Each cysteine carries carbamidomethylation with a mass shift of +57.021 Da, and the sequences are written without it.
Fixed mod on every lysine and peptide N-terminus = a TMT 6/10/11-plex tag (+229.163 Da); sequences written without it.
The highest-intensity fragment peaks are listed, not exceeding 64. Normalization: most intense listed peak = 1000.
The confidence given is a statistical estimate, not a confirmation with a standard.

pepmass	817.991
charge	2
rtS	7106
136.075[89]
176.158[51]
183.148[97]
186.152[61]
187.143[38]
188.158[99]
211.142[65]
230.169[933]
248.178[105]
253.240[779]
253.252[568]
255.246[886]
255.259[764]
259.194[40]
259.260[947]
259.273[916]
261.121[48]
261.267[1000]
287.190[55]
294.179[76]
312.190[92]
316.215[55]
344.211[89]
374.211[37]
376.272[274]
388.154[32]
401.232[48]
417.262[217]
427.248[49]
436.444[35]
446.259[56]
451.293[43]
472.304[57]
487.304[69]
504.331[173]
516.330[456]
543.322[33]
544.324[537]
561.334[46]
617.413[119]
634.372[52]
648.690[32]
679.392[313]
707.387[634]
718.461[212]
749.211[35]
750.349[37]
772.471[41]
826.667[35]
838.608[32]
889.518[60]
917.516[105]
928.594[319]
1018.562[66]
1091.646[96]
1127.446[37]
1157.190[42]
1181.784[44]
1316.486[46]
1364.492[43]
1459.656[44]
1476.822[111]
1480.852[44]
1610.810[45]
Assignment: GGTVYPITLQK
Reliability: 99%
Molecular formula: C70[13C]8H129N15[15N]2O20 | Cleavages seen: 8 of 10 | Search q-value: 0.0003 | Protein match: methylcrotonoyl-CoA carboxylase (MGAL_10B022238, A0A8B6E8N3) | Species: Mytilus galloprovincialis | Precursor neutral mass: 1633.967 Da | Order not fixed by the main ion series: T3-V4, P6-I7
Annotated peaks: imm(Y) 136.075; cleaved tag 230.169; a1 259.194; b1 287.190; int(PIT-18) 294.179; int(PIT) 312.190; a2 316.215; b2 344.211; y1 376.272; a3 417.262; b3-18 427.248; y2-17 487.304; y2 504.331; a4 516.330; b4 544.324; y3 617.413; a5 679.392; b5 707.387; y4 718.461; b7 917.516; y6 928.594; b8 1018.562; y7 1091.646

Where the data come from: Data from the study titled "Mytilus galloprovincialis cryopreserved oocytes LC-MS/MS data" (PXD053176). The analysed material came from Mytilus galloprovincialis. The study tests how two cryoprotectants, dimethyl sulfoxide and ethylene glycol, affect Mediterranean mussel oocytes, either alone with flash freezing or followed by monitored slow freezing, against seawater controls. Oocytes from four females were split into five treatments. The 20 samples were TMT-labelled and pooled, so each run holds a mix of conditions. Sample conditions: material: oocytes; multiplexed conditions: seawater control, DMSO 1.5 M, ethylene glycol 1.5 M, each cryoprotectant with flash freezing or monitored slow freezing; fraction: 7. Cleaved with trypsin. The experiment used LTQ Orbitrap Elite as its mass spectrometer.